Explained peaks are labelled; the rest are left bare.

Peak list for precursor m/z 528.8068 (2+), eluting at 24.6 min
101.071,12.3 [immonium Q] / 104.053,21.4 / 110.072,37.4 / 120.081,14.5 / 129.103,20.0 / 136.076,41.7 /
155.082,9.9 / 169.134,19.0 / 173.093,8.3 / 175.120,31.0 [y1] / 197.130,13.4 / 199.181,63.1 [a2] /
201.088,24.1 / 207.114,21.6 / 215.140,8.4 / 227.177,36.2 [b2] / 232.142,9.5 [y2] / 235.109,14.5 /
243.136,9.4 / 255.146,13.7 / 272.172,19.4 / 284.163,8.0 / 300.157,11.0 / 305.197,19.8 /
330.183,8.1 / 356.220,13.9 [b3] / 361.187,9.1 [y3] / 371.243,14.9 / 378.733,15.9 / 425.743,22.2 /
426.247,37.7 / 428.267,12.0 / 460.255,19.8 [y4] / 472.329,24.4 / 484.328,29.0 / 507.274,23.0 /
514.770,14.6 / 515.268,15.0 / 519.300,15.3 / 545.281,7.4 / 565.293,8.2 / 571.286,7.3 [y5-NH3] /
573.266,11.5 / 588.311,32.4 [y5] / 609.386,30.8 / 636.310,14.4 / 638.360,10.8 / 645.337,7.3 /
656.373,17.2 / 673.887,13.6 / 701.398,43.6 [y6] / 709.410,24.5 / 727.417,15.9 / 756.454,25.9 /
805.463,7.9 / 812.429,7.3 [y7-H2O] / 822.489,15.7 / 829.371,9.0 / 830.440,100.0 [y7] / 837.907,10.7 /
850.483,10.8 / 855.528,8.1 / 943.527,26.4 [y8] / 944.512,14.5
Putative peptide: ILELQVEGR, firm, 99%
Monoisotopic mass: 1055.5975 Da; Explained intensity: 33%; Precursor neutral mass: 1055.599 Da; Order not shown by the fragments: none
Probable co-eluting peptide: EAVFHAILR (2+), giving b2 201.088, b3 300.157, y4 472.329, y5 609.386, y6 756.454, y7 855.528

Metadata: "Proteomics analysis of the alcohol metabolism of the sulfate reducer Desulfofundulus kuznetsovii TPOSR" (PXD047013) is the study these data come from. This one is from Desulfofundulus sp. TPOSR. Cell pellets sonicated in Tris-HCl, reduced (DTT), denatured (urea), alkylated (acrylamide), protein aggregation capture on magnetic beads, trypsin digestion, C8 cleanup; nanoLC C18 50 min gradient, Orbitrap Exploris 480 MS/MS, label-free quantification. Sample conditions: strain: TPOSR (DSM 110707); genome: GCF_011393055.1; material: cells; treatment: lactate (20 mM) as electron donor; time: mid-exponential phase. The digestion used trypsin. Fragmentation: HCD; instrument: Orbitrap Exploris 480.